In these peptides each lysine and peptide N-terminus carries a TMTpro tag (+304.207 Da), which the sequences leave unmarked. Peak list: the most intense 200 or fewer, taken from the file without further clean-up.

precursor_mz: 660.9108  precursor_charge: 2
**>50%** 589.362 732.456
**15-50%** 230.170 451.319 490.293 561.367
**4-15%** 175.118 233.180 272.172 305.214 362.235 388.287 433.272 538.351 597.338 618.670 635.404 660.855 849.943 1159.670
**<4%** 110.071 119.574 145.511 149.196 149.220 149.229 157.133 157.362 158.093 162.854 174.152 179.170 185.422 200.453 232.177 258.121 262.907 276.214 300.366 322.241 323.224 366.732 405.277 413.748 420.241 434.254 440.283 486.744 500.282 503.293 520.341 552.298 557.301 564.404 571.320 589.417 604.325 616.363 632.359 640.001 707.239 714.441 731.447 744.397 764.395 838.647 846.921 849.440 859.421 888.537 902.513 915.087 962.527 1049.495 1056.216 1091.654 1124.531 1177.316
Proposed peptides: {"GAGVPPSK": "very strong"}
PTMs: only the fixed ones | Explained intensity: 60% | Backbone bonds with an ion: 7 of 7 | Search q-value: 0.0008 | Species: Mus musculus | Observed mass: 1319.807 Da
Assigned peaks: tag ion = 305.214, b1 = 362.235, y4²⁺ = 366.732, a2 = 405.277, b2 = 433.272, y1 = 451.319, b3 = 490.293, y2-H2O = 520.341, y2 = 538.351, a4 = 561.367, b4 = 589.362, y3 = 635.404, y4-H2O = 714.441, y4 = 732.456, y6 = 888.537

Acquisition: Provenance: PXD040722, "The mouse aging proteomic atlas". Sample source (organism): Mus musculus. Recorded for this sample: strain: C57BL/6J; genotype: wild type; mixed in run: ages 6, 15, 24 and 30 months. Cleaved with trypsin. The experiment used Orbitrap Fusion Lumos as its mass spectrometer.